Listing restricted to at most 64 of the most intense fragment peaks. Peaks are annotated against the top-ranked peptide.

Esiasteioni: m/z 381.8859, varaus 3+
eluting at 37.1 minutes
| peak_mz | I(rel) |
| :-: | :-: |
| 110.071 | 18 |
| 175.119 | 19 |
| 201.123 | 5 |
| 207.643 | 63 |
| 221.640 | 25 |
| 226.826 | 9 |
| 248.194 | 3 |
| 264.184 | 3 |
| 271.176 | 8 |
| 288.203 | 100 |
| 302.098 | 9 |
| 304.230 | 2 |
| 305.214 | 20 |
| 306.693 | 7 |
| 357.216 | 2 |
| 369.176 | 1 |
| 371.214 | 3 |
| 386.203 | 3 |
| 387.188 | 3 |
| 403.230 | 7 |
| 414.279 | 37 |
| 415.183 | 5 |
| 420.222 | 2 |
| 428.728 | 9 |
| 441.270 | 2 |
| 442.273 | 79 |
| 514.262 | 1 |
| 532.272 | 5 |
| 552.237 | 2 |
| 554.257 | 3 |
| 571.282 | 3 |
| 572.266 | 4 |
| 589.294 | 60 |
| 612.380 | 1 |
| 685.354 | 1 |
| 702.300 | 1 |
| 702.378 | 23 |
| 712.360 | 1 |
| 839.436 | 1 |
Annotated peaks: y1 +R = 175.119 | y2 +I = 288.203 | y3 +D = 403.230 | y4 +E = 532.272 | y5 +G = 589.294 | y6 +L = 702.378 | b1 +[TMTpro]-H = 442.273 | b1^2 = 221.640 | b3 +LG = 612.380 | b3^2 = 306.693 | b4^2 +E = 371.214 | b5^2 +D = 428.728 | y2-NH3 = 271.176 | y3-NH3 = 386.203 | y4-H2O = 514.262 | y5-H2O = 571.282 | y5-NH3 = 572.266 | y6-NH3 = 685.354 | a1 = 414.279 | internal-GED = 302.098 | internal-LGED = 415.183 | immonium H = 110.071 | intact tag = 305.214
Possible sequences:
  [TMTpro]-HLGEDIR (99%)
PTMs: a TMTpro tag on the N-terminus
Chemical formula: C43[13C]7H83N13[15N]2O15
Share of listed intensity explained: 81%
Bond coverage: 6 of 6
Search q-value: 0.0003
From protein: YusX protein (yusX, Q6MHE7)
Protein positions: 577-583

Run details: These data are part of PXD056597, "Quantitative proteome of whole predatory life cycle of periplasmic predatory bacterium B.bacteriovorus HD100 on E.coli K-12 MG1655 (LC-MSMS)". This sample is of Bdellovibrio bacteriovorus HD100 origin. Recorded for this sample: strain: HD100 and K-12 MG1655; material: cell pellet; genotype: wild type; medium: Ca/HEPES buffer. Proteins were subjected to digestion with trypsin. MS/MS acquired on Orbitrap Fusion Lumos.